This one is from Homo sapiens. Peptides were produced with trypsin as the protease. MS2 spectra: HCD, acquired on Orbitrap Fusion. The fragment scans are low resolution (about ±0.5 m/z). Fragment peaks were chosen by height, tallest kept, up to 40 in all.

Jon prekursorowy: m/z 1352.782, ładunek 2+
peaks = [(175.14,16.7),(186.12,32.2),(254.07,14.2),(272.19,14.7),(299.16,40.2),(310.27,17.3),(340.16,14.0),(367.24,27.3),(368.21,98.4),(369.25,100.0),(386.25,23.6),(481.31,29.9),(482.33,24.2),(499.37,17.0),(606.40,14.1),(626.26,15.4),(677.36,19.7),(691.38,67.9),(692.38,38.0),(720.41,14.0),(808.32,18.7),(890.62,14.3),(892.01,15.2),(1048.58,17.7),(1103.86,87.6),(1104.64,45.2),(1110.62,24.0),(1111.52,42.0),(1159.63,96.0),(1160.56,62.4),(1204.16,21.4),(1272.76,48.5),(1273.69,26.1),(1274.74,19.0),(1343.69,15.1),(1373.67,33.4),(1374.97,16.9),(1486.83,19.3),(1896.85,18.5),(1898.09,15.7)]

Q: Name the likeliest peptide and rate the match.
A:
1) NAISLPVIGGPQALTLPTAQAPPKPPR | confident, 99%

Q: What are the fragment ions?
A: y1 175.14 | y2 272.19 | y3 369.25 | y6 691.38 | y8 890.62 | y11 1159.63 | y12 1272.76 | y13 1373.67 | y14 1486.83 | y17²⁺ 892.01 | y19 1896.85 | y22²⁺ 1103.86 | y24²⁺ 1204.16 | b2 186.12 | b3 299.16 | b4 386.25 | b5 499.37 | b8 808.32 | y2-H2O 254.07 | b4-H2O 368.21 | b5-H2O 481.31 | b7-H2O 677.36 | precursor-H2O²⁺ 1343.69 | y6 iso1 692.38 | y11 iso1 1160.56 | y12 iso1 1273.69

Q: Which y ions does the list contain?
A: y1, y2, y3, y6, y8, y11, y12, y13, y14, y17, y19, y22 and y24.

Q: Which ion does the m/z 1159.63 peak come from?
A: The annotation at m/z 1159.63 is y11, which stands for the last 11 residues (PTAQAPPKPPR), charge 1+.